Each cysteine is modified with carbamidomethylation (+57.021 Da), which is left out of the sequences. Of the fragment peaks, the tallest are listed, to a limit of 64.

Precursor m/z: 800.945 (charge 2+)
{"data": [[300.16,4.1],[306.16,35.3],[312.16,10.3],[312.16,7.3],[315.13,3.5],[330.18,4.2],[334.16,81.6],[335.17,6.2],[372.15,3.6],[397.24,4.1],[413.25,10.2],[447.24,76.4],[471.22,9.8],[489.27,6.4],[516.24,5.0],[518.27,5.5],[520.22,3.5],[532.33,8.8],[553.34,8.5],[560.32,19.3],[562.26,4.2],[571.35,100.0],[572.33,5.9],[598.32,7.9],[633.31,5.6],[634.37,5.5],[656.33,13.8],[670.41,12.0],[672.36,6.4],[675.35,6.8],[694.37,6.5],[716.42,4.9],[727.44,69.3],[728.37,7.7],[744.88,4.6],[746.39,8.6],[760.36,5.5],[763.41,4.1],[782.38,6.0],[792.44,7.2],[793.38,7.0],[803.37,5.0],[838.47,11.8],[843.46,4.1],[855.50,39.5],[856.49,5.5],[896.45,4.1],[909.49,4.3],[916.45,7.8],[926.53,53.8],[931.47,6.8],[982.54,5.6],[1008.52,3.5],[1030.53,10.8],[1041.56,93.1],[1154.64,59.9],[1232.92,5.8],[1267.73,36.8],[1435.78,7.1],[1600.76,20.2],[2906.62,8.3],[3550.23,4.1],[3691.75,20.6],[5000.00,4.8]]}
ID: FWLIDAQGVPDVLK
How sure: 50%
Close rivals: FWLIDAQGVPDVIK [50%]
The sequence fits with Ile and with Leu.
Measured neutral mass: 1599.875 Da
Assigned peaks under the best match: 306.16 a(2); 312.16 int. VPD; 315.13 int. DAQ; 334.16 b(2); 372.15 int. DAQG; 413.25 int. WLI; 447.24 b(3); 532.33 a(4); 553.34 y(5)-18; 560.32 b(4); 571.35 y(5); 634.37 y(12)^2+; 670.41 y(6); 675.35 b(5); 727.44 y(7); 746.39 b(6); 838.47 y(8)-17; 855.50 y(8); 926.53 y(9); 931.47 b(8); 1030.53 b(9); 1041.56 y(10); 1154.64 y(11); 1267.73 y(12)

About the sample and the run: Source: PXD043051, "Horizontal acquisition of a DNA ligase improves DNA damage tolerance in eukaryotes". Source species: Adineta vaga. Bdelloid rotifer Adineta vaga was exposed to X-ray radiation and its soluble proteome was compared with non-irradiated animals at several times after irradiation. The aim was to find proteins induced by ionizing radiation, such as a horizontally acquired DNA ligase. Sample conditions: material: whole animal soluble protein extract. Proteolysis was carried out with trypsin. The data come from timsTOF Pro.